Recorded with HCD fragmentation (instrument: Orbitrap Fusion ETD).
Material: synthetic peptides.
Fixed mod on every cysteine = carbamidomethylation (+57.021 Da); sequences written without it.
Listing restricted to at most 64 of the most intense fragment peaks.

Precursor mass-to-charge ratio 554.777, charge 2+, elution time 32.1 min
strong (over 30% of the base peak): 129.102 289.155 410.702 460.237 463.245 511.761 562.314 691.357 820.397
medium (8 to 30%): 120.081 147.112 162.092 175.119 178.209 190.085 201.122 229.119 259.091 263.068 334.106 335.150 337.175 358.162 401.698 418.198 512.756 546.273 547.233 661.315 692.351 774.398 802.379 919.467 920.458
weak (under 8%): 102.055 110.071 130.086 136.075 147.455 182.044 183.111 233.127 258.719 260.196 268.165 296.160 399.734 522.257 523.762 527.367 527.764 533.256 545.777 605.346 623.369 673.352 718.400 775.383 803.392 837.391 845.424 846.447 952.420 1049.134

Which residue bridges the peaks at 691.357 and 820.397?
The gap comes to 129.040. The residue that fits is glutamate (E), residue mass 129.043.

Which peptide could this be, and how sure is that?
(ac)-FVEEVKCR - 85% / something unlisted - 15%

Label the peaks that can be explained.
102.055 (E immonium); 120.081 (F immonium); 162.092 (a(1)); 175.119 (y(1)); 190.085 (b(1)); 201.122 (internal-VE-CO); 229.119 (internal-VE); 259.091 (internal-EE); 289.155 (b(2)); 335.150 (y(2)); 337.175 (y(5)-H2O(2+)); 358.162 (internal-VEE); 401.698 (y(6)-H2O(2+)); 410.702 (y(6)(2+)); 418.198 (b(3)); 460.237 (y(7)(2+)); 463.245 (y(3)); 545.777 (precursor-H2O(2+)); 547.233 (b(4)); 562.314 (y(4)); 673.352 (y(5)-H2O); 691.357 (y(5)); 774.398 (b(6)); 802.379 (y(6)-H2O); 820.397 (y(6)); 919.467 (y(7))